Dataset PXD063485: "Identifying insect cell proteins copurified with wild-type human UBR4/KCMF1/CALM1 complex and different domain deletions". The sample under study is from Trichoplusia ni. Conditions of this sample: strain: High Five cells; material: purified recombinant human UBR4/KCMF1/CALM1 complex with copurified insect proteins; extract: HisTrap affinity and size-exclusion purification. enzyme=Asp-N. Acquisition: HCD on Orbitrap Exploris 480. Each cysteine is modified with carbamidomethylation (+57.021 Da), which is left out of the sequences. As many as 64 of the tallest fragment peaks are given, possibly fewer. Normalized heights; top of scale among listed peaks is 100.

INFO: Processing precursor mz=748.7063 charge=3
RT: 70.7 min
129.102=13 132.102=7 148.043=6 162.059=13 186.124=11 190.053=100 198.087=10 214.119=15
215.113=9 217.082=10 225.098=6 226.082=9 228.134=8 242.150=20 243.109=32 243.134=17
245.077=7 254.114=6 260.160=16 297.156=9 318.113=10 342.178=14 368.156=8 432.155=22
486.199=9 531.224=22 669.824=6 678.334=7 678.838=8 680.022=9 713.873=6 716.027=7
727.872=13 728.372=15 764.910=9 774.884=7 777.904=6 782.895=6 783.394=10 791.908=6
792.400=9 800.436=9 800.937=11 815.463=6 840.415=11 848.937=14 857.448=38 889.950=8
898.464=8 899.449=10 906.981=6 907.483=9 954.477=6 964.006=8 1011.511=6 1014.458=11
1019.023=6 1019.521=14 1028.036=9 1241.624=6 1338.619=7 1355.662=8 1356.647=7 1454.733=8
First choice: (+42.01)-M(+15.99)QNVGQSENRNIDKVNVQL
Assignment confidence: 90%
Modifications: acetylation on the N-terminus and oxidation on M1; Molecular formula: C91H154N30O34S; Theoretical neutral mass: 2243.0964 Da; Error: +0.3 ppm; Intensity explained: 62%; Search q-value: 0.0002; Source protein: Ankyrin repeat domain-containing protein 17 isoform X1 (LOC113496677, A0A7E5VUF2); Position in protein: 1-19; Taxon: Trichoplusia ni; Observed mass: 2243.097 Da; Order not fixed by the main ion series: G5-Q6, S7-I12, D13-V17
Labelled peaks:
132.102: y1
162.059: a1
186.124: internal-NV-CO
190.053: b1
214.119: internal-NV
215.113: internal-QN-CO
217.082: internal-SE
228.134: internal-NI
242.150: y2-H2O
243.109: internal-QN
243.134: y2-NH3
254.114: b2-CH4SO
260.160: y2
318.113: b2
342.178: internal-QNV
368.156: b3-CH4SO
432.155: b3
531.224: b4
764.910: y13++
815.463: y7
848.937: y15-NH3++
857.448: y15++
898.464: y16-NH3++
906.981: y16++
907.483: y16++ 13C
964.006: y17++
1019.023: y18-H2O++
1019.521: y18-NH3++
1028.036: y18++